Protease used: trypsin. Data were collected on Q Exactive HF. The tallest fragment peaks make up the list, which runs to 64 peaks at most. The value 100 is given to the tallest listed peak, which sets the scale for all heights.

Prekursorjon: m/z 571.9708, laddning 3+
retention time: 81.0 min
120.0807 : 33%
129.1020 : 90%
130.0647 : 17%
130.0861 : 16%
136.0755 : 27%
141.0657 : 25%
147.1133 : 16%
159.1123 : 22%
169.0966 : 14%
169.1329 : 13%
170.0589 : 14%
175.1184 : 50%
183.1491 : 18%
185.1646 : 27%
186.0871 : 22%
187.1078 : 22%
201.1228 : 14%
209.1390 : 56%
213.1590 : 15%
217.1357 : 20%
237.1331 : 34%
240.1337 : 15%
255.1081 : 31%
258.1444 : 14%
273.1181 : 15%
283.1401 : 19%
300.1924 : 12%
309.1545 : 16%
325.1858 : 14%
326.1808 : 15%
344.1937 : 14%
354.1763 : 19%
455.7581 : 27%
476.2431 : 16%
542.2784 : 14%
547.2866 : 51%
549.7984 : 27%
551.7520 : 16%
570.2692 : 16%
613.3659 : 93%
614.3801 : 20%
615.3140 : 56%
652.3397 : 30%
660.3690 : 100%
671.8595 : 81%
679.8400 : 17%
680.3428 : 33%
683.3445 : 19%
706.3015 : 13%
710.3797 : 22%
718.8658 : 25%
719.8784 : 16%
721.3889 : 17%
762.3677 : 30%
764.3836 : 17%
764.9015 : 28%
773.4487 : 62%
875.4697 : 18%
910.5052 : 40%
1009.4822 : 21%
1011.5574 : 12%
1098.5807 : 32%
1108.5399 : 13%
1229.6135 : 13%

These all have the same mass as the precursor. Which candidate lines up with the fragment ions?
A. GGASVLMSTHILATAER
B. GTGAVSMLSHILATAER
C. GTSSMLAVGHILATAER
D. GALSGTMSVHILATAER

A, namely GGASVLMSTHILATAER.

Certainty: firm
Annotation: y1+ = 175.1184, y4+ = 476.2431, y5+ = 547.2866, y6+ = 660.3690, y7+ = 773.4487, y8+ = 910.5052, y8++ = 455.7581, y9+ = 1011.5574, y10+ = 1098.5807, y10++ = 549.7984, y11+ = 1229.6135, y11++ = 615.3140, y12++ = 671.8595, y13++ = 721.3889, y14++ = 764.9015, b3+ = 186.0871, b4+ = 273.1181, b4-H2O+ = 255.1081, b5-H2O+ = 354.1763, internal SV-CO = 159.1123, internal SV-H2O = 169.0966, internal VL-CO = 185.1646, internal SV = 187.1078, internal VL = 213.1590, internal ASV-H2O = 240.1337, internal ASV = 258.1444, internal SVL = 300.1924